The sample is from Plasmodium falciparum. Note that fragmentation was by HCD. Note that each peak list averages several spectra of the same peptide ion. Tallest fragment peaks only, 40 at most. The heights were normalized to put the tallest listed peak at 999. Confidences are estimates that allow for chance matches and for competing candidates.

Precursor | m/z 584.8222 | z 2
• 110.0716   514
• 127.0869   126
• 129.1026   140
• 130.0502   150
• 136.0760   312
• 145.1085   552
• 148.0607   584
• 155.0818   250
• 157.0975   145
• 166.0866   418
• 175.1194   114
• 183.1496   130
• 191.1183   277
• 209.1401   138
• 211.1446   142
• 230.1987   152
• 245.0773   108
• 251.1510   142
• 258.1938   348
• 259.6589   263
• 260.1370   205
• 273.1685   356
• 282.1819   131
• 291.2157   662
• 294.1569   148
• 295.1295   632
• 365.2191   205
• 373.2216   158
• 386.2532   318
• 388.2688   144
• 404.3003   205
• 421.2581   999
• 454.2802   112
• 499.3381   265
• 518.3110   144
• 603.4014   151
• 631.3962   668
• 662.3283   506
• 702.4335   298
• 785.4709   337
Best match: (+144.10)-IYPLATAFE, 0.99
Chemical formula: C54[13C]3H85N10[15N]O15 | Calculated mass: 1167.6298 Da | Matched intensity: 47%
Annotation:
y1-H2O: 130.05
imm(Y): 136.08
intact tag: 145.11
y1: 148.06
a1: 230.20
b1: 258.19
PLA internal: 282.18
y2: 295.13
b2: 421.26
b3: 518.31
a4: 603.40
b4: 631.40
b5: 702.43
b6-H2O: 785.47